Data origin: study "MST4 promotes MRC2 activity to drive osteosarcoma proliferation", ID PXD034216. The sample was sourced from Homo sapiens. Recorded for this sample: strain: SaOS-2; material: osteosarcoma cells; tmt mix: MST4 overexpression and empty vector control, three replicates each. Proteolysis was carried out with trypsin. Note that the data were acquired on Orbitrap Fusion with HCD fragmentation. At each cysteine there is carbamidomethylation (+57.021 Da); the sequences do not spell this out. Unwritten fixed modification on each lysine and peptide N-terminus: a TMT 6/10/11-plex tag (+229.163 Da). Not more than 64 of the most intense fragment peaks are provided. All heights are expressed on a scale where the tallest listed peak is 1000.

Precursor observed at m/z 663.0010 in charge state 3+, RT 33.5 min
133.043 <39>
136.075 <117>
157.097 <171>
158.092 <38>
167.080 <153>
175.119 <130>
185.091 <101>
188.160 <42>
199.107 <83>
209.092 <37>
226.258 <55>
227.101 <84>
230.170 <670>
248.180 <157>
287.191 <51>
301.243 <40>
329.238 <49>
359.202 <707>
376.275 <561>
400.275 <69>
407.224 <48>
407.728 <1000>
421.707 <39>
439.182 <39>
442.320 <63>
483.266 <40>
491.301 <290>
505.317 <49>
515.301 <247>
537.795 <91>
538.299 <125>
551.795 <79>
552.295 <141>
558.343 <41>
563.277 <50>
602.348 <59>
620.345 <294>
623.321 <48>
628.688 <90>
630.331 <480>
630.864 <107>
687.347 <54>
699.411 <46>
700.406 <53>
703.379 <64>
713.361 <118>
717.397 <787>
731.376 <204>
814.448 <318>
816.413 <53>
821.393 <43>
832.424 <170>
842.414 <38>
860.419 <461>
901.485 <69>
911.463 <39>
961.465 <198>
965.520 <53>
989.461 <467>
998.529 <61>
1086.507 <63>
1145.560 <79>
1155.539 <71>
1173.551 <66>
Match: GLDDTEEPSPPEDK 99%
Molecular formula: C79[13C]8H137N17[15N]2O33
Theoretical neutral mass: 1985.9835 Da
Backbone bonds with an ion: 13 of 13
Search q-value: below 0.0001
Precursor neutral mass: 1985.981 Da
Order taken from the database: none
Fragment assignments: 376.275 y1+, 491.301 y2+, 620.345 y3+, 717.397 y4+, 359.202 y4++, 814.448 y5+, 407.728 y5++, 901.485 y6+, 998.529 y7+, 287.191 b1+, 400.275 b2+, 515.301 b3+, 630.331 b4+, 731.376 b5+, 860.419 b6+, 989.461 b7+, 1086.507 b8+, 1173.551 b9+, 713.361 b5-H2O+, 842.414 b6-H2O+, 1155.539 b9-H2O+, 703.379 a5+, 832.424 a6+, 961.465 a7+, 157.097 int PS-CO, 167.080 int PS-H2O, 185.091 int PS, 199.107 int EP-CO, 209.092 int EP-H2O, 227.101 int EP, 439.182 int PPED, 230.170 tag ion